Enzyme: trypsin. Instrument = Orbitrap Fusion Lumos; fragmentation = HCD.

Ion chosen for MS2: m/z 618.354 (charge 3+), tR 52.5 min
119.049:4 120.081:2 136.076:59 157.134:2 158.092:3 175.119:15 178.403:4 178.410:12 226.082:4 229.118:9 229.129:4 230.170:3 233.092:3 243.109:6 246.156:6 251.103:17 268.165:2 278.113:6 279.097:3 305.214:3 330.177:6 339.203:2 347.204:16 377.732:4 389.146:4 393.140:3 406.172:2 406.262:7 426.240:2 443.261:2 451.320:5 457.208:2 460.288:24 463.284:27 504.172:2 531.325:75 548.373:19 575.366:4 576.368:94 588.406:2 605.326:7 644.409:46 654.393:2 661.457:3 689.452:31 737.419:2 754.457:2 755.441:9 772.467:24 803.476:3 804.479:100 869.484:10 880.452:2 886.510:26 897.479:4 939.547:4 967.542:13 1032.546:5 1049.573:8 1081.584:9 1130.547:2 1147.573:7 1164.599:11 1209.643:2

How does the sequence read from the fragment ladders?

Precursor neutral mass is 1852.040 Da (m/z 618.354, charge state 3+).

The y-ion series, read from the C-terminus, with a start of 19.018 (water plus a proton):
y1 175.119: +156.101 = R
y2 246.156: +71.037 = A
y3 347.204: +101.048 = T
y4 460.288: +113.084 = L/I
y5 531.325: +71.037 = A
y6 644.409: +113.084 = L/I
y7 772.467: +128.058 = Q
y8 886.510: +114.043 = N
y9 1049.573: +163.063 = Y
y10 1164.599: +115.026 = D
The whole peptide (MH+) lies 688.45 above the last y ion, matching an unassigned stretch

b series, read from the N-terminus, beginning at a proton (1.007):
b1 406.262: +405.255 = T with the terminal +304.21
b2 463.284: +57.022 = G
b3 576.368: +113.084 = L/I
b4 689.452: +113.084 = L/I
b5 804.479: +115.027 = D
b6 967.542: +163.063 = Y
b7 1081.584: +114.042 = N
b8 1209.643: +128.059 = Q

Match = (tmtpro)-TGLIDYNQLALTAR, mass (calc.) = 1852.038 Da. The steps do not tell L from I, so the letters chosen there are not shown by the ladders.

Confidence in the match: 0.99
Annotation:
mz,ion
804.479,b5
576.368,b3
531.325,y5
136.076,imm(Y)
644.409,y6
689.452,b4
463.284,b2
886.510,y8
460.288,y4
772.467,y7
548.373,a3
251.103,internal DY-28
347.204,y3
175.119,y1
967.542,b6
1164.599,y10
869.484,y8-17
229.118,internal ID
1081.584,b7
755.441,y7-17
1049.573,y9
1147.573,y10-17
406.262,b1
246.156,y2
278.113,internal YN
330.177,y3-17
243.109,internal NQ
1032.546,y9-17
229.129,y2-17
939.547,a6
377.732,y7-18^2+
661.457,a4
158.092,y1-17
279.097,internal DY
305.214,whole tag
393.140,internal DYN
1209.643,b8
406.172,internal YNQ
754.457,y7-18
443.261,y4-17